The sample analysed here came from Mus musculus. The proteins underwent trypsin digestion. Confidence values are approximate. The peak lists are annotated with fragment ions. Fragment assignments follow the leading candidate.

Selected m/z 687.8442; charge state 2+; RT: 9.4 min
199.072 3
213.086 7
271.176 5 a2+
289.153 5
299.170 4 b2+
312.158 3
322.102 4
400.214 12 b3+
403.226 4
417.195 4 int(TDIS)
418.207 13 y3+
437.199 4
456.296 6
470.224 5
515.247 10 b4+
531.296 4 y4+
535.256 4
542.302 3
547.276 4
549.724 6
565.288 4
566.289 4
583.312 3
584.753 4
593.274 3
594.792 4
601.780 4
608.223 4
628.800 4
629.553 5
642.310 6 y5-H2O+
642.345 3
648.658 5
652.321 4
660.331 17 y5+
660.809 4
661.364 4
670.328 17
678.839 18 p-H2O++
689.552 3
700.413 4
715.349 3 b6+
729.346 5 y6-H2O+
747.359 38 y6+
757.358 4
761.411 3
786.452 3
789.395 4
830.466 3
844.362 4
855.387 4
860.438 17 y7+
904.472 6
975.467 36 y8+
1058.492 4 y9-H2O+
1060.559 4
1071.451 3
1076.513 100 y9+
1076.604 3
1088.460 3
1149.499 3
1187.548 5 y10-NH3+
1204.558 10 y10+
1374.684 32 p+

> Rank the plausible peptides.
  [+57.0215]-LQTDISELENR (strong, 90%)

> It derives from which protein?
Leucine zipper transcription factor-like protein 1 (Lztfl1, Q9JHQ5), residues 98 to 108.

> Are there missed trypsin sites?
Count: 0.

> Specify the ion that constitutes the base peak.
m/z 1076.513: y9+, the last 9 residues (TDISELENR), charge 1+.

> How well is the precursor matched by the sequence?
m/z calculated: 687.8466. Resulting error: -3.5 ppm.